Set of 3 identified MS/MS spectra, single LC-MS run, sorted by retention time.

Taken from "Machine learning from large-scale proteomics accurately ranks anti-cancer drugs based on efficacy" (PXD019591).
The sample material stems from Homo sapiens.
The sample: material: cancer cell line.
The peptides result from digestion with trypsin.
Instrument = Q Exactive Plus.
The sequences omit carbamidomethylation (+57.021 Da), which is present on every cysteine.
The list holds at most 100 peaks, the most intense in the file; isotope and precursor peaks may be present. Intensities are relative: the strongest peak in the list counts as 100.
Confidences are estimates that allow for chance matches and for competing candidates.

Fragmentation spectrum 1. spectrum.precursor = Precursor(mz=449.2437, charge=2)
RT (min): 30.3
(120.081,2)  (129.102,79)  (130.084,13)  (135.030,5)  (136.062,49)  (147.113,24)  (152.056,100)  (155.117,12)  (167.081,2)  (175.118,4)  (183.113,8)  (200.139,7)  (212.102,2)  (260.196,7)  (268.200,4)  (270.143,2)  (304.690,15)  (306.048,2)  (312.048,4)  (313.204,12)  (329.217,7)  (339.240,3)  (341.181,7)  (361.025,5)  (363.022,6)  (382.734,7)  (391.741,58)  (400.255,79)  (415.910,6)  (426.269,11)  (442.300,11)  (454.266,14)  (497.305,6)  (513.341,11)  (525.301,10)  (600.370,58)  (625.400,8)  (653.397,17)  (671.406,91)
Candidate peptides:
* KASLLS[Phospho]AK (prob. 90%)
* KAS[Phospho]LLSAK (prob. 5%)
Too few site-determining ions to place the modification firmly.
Modified residues: phosphorylation on S6
Explained intensity: 51%
Protein match: SAM and SH3 domain-containing protein 1 (SASH1, O94885)
Neutral mass: 896.473 Da
Peak identities under the best match: [(129.102, "y1-H2O"), (130.084, "y1-NH3"), (147.113, "y1"), (183.113, "b2-NH3"), (200.139, "b2"), (270.143, "b3-NH3"), (400.255, "b4"), (513.341, "b5"), (600.370, "y6-H3PO4"), (653.397, "b7-H3PO4"), (671.406, "y7-H3PO4")]

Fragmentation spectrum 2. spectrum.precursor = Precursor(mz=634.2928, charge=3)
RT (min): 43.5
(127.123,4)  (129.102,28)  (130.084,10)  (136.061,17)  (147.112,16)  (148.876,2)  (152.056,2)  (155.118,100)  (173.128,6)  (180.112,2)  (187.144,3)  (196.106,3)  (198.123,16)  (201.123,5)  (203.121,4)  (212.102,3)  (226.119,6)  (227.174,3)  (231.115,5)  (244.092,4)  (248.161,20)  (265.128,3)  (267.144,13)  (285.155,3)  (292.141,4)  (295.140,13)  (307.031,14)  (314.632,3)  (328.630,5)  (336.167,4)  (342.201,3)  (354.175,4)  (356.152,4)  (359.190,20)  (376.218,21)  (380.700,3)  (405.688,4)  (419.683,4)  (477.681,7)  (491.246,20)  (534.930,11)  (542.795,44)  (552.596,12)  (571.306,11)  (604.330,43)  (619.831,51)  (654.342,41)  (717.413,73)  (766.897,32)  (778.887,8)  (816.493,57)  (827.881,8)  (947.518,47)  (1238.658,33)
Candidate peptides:
* ISS[Phospho]KS[Phospho]PGHMVILDQTK (prob. 85%)
* IS[Phospho]SKS[Phospho]PGHMVILDQTK (prob. 15%)
Too few site-determining ions to place the modification firmly.
Modified residues: phosphorylation on S3 and phosphorylation on S5
Explained intensity: 65%
Protein match: SAFB-like transcription modulator (SLTM, Q9NWH9)
Neutral mass: 1899.857 Da
Peak identities under the best match: [(129.102, "y1-H2O"), (130.084, "y1-NH3"), (147.112, "y1"), (173.128, "a2"), (201.123, "b2"), (203.121, "internal MV-CO"), (227.174, "internal IL"), (231.115, "internal MV"), (244.092, "internal DQ"), (248.161, "y2"), (292.141, "internal PGH"), (342.201, "internal ILD"), (359.190, "y3-NH3"), (376.218, "y3"), (477.681, "b8^2"), (491.246, "y4"), (542.795, "y9^2"), (571.306, "y10^2"), (604.330, "y5"), (619.831, "y11^2"), (654.342, "y12-H3PO4^2"), (717.413, "y6"), (816.493, "y7"), (947.518, "y8"), (1238.658, "y11")]

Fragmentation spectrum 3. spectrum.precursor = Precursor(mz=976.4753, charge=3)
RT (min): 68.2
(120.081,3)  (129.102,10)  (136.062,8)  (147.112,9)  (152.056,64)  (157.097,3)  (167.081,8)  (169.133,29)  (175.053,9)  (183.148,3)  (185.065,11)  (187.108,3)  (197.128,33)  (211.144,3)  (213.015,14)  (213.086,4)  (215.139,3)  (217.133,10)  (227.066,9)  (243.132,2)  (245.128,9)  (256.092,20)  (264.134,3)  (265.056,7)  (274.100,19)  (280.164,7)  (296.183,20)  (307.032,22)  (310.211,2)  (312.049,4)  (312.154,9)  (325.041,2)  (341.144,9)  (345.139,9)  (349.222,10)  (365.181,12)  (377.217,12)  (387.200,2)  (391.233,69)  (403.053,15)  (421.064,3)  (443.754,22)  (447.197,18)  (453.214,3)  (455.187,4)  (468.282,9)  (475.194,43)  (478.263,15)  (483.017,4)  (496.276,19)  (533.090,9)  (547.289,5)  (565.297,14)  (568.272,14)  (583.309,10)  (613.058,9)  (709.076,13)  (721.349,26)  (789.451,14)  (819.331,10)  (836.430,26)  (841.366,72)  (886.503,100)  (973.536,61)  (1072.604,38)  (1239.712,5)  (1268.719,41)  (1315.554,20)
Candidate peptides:
* DSAAPS[Phospho]PIPGADNLSADPVVSPPTSIPFK (prob. 90%)
Modified residues: phosphorylation on S6
Explained intensity: 61%
Protein match: FK506-binding protein 15 (FKBP15, Q5T1M5)
Neutral mass: 2926.404 Da
Peak identities: [(120.081, "imm(F)"), (129.102, "y1-H2O"), (147.112, "y1"), (169.133, "internal PV-CO"), (183.148, "internal PI-CO"), (187.108, "internal VS"), (197.128, "internal PV"), (211.144, "internal PI"), (213.086, "internal DP"), (217.133, "internal PF-CO"), (245.128, "internal PF"), (256.092, "b3-H2O"), (265.056, "internal PS[Phospho]"), (274.100, "b3"), (296.183, "y5^2"), (312.154, "internal DPV"), (341.144, "internal PGAD"), (345.139, "b4"), (391.233, "y3"), (443.754, "y8^2"), (455.187, "internal PGADN"), (475.194, "internal PS[Phospho]PI"), (478.263, "y9-H2O^2"), (496.276, "internal PPTSI"), (568.272, "internal PGADNL"), (721.349, "b8-H3PO4"), (789.451, "y7"), (819.331, "b8"), (886.503, "y8"), (973.536, "y9"), (1072.604, "y10"), (1268.719, "y12")]